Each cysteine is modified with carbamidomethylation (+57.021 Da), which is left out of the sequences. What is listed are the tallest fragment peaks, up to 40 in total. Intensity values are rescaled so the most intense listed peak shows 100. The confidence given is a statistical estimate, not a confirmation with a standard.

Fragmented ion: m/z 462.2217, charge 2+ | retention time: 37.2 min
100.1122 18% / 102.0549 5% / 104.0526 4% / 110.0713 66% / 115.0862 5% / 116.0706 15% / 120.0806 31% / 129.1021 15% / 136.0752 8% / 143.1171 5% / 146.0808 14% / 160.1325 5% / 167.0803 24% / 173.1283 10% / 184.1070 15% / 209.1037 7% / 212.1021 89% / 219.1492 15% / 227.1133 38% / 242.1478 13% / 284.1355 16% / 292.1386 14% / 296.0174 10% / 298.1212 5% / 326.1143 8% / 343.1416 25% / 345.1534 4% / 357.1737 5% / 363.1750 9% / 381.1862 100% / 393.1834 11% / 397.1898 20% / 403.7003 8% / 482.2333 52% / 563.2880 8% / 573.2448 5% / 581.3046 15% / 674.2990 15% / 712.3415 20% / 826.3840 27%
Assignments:
- y2 +HA, 227.11
- y3 +G, 284.14
- y4 +P, 381.19
- y5 +T, 482.23
- y6 +V, 581.30
- y7 +M, 712.34
- y8 +N, 826.38
- b2 +PN, 212.10
- b3 +M, 343.14
- y2-H2O, 209.10
- y4-H2O, 363.18
- y6-H2O, 563.29
- b3-NH3, 326.11
- a2, 184.11
- int. PGH, 292.14
- int. TPGH, 393.18
- immonium M, 104.05
- immonium H, 110.07
Sequence: PNMVTPGHA
Chance of being right: 0.99
Modifications: none | Formula: C39H62N12O12S | Mass error: -4.6 ppm | Explained intensity: 67% | Cleavages seen: 7 of 8 | Measured neutral mass: 922.429 Da

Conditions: The material is from Homo sapiens. Experimental condition: material: cultured cells; method: SILAC triplex (light, medium, heavy), Q Exactive HCD DDA; mixed cell types: embryonic stem cells, embryonic stem cell-derived MSC, bone marrow-derived MSC; extract: chromatin-bound protein fraction; fraction: 10. Precursor fragmentation: HCD.